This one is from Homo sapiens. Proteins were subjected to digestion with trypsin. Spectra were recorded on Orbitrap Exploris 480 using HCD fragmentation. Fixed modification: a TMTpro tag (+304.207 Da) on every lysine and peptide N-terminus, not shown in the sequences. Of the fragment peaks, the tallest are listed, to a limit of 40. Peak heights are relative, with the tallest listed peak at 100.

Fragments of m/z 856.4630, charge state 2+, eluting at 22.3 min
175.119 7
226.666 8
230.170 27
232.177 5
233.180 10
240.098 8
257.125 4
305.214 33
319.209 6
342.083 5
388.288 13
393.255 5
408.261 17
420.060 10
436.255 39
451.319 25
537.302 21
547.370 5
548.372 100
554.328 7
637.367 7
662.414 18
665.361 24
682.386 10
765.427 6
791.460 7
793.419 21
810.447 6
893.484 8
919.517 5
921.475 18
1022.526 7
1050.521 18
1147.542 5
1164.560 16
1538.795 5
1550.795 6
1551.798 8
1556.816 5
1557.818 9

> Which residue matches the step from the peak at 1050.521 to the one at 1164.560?
Taking the difference yields 114.039, in agreement with asparagine (N), residue mass 114.043.

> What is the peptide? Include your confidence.
1. MTQQQENPK (99%)

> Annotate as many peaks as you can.
257.13 [internal-QQ]; 305.21 [whole tag]; 408.26 [a1]; 436.26 [b1]; 451.32 [y1]; 537.30 [b2]; 548.37 [y2]; 637.37 [a3]; 662.41 [y3]; 665.36 [b3]; 765.43 [a4]; 791.46 [y4]; 793.42 [b4]; 893.48 [a5]; 919.52 [y5]; 921.48 [b5]; 1022.53 [a6]; 1050.52 [b6]; 1147.54 [b7-NH3]; 1164.56 [b7]

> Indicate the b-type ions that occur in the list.
b1, b2, b3, b4, b5, b6 and b7.

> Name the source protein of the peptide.
Protein flightless-1 homolog (FLII, Q13045), residues 1021 to 1029.

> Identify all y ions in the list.
y1, y2, y3, y4 and y5.

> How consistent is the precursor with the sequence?
Taking 856.4683 as the calculated m/z, the error equals -6.2 ppm.